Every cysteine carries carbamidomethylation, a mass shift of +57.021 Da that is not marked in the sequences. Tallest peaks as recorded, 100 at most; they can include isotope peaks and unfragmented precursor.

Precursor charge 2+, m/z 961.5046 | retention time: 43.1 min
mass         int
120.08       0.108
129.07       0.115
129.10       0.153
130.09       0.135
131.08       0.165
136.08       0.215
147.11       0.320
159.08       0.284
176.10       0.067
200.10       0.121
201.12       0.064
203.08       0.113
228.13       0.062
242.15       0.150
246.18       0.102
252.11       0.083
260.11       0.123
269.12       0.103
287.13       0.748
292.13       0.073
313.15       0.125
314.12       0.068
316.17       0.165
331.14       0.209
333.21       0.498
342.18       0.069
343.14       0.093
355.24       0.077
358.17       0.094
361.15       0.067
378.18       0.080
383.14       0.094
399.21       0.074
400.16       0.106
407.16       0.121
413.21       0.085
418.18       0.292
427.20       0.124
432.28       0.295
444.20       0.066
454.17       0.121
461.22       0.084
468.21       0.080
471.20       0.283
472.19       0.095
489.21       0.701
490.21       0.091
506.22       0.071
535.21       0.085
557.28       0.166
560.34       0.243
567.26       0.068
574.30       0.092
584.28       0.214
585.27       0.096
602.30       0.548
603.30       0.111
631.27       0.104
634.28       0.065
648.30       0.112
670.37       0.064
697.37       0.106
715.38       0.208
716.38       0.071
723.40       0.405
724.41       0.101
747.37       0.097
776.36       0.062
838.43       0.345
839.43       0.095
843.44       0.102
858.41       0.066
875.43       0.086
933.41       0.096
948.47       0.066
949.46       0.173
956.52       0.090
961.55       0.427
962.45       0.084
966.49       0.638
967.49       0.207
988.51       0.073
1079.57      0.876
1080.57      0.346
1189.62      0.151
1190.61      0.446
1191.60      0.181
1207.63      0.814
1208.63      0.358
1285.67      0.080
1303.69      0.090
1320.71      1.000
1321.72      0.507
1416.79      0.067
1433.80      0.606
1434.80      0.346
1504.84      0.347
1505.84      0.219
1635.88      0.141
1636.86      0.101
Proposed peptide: SAQMALLQLQDYQVSVK
Confidence in the match: almost certain, 99%
Chemical formula: C84H140N22O27S | Monoisotopic mass: 1920.9979 Da | Precursor error: -1.7 ppm | Share of listed intensity explained: 81% | Bond coverage: 15 of 16 | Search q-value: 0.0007 | Stretches of unproven order: S1-A2
Explained peaks:
m/z 129.10: y(1)-H2O
m/z 130.09: y(1)-NH3
m/z 131.08: a(2)
m/z 136.08: immonium Y
m/z 147.11: y(1)
m/z 159.08: b(2)
m/z 200.10: int. AQ
m/z 203.08: int. MA
m/z 228.13: int. QV
m/z 242.15: int. LQ
m/z 246.18: y(2)
m/z 260.11: int. QM
m/z 269.12: b(3)-H2O
m/z 287.13: b(3)
m/z 292.13: int. YQ
m/z 316.17: int. MAL
m/z 331.14: int. AQM
m/z 333.21: y(3)
m/z 400.16: b(4)-H2O
m/z 407.16: int. QDY
m/z 418.18: b(4)
m/z 432.28: y(4)
m/z 461.22: a(5)
m/z 472.19: b(5)-NH3
m/z 489.21: b(5)
m/z 490.21: b(5) isotope
m/z 506.22: int. DYQV
m/z 535.21: int. QDYQ
m/z 560.34: y(5)
m/z 574.30: a(6)
m/z 584.28: b(6)-H2O
m/z 585.27: b(6)-NH3
m/z 602.30: b(6)
m/z 603.30: b(6) isotope
m/z 697.37: b(7)-H2O
m/z 715.38: b(7)
m/z 716.38: b(7) isotope
m/z 723.40: y(6)
m/z 724.41: y(6) isotope
m/z 838.43: y(7)
m/z 839.43: y(7) isotope
m/z 843.44: b(8)
m/z 948.47: y(8)-H2O
m/z 949.46: y(8)-NH3
m/z 956.52: b(9)
m/z 966.49: y(8)
m/z 967.49: y(8) isotope
m/z 1079.57: y(9)
m/z 1080.57: y(9) isotope
m/z 1189.62: y(10)-H2O
m/z 1190.61: y(10)-NH3
m/z 1191.60: y(10)-NH3 isotope
m/z 1207.63: y(10)
m/z 1208.63: y(10) isotope
m/z 1303.69: y(11)-NH3
m/z 1320.71: y(11)
m/z 1321.72: y(11) isotope
m/z 1433.80: y(12)
m/z 1434.80: y(12) isotope
m/z 1504.84: y(13)
m/z 1505.84: y(13) isotope
m/z 1635.88: y(14)

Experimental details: Peptides were produced with trypsin as the protease. These are HCD spectra acquired on Q Exactive HF.